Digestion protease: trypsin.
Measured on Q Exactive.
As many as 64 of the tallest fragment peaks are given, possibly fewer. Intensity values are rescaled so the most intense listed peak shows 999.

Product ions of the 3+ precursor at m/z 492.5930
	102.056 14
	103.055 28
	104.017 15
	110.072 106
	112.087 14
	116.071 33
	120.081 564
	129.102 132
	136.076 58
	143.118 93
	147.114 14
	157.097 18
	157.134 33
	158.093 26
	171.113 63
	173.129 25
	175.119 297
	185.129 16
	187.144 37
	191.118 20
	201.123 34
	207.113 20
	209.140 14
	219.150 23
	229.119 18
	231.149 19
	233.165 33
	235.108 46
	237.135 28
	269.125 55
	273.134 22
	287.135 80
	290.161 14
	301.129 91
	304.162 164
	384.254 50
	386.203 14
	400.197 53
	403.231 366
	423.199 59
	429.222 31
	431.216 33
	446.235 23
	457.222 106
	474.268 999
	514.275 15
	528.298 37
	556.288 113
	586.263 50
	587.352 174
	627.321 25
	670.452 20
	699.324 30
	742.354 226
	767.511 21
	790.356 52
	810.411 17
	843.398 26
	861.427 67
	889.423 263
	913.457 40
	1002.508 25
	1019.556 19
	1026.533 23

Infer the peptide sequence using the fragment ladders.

Taking the precursor at m/z 492.5930 with its charge of 3+, we get a neutral mass of 1474.757 Da.

The y ladder begins at 19.018 (water plus a proton) and is read from the C-terminus:
y1 175.119: +156.101 = R
y2 304.162: +129.043 = E
y3 403.231: +99.069 = V
y4 474.268: +71.037 = A
y5 587.352: +113.084 = L/I
y? 1019.556: +432.204 = a gap, not read here
The gap from the last y ion to the whole peptide (MH+) is 456.21, which corresponds to a gap, not read here

The b-ion series, read from the N-terminus, with a start of 1.007 (one proton):
b? 157.097: +156.090 = a gap that fits R, or G + V (order open)
b? 457.222: +300.125 = a gap that fits H + Y, or N + W (order open)
b? 556.288: +99.066 = V
b? 627.321: +71.033 = A
b? 742.354: +115.033 = D
b? 889.423: +147.069 = F
b? 1002.508: +113.085 = L/I

These singly charged ions give only part of the sequence: [156.090 Da][300.125 Da]VADFLAVER. Read L as L or I.

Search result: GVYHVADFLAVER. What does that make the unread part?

Gap 156.090 -> GV (156.090)
Gap 300.125 -> YH (300.122)
Whole peptide: calculated 1474.757 Da, measured 1474.757.

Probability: 0.99
Peak identities: y1 = 175.119 | y2 = 304.162 | y3 = 403.231 | y4 = 474.268 | y5 = 587.352 | y9 = 1019.556 | b2 = 157.097 | b4 = 457.222 | b5 = 556.288 | b6 = 627.321 | b7 = 742.354 | b8 = 889.423 | b9 = 1002.508 | y1-17 = 158.093 | y2-17 = 287.135 | y3-17 = 386.203 | a2 = 129.102 | a4 = 429.222 | a5 = 528.298 | a8 = 861.427 | int. VA-28 = 143.118 | int. LA-28 = 157.134 | int. VA = 171.113 | int. LA = 185.129 | int. VE-28 = 201.123 | int. HV-28 = 209.140 | int. VE = 229.119 | int. HV = 237.135 | int. YH-28 = 273.134 | int. YH = 301.129 | int. VYH = 400.197 | int. HVAD = 423.199 | immonium E = 102.056 | immonium H = 110.072 | immonium R-17 = 112.087 | immonium F = 120.081 | immonium Y = 136.076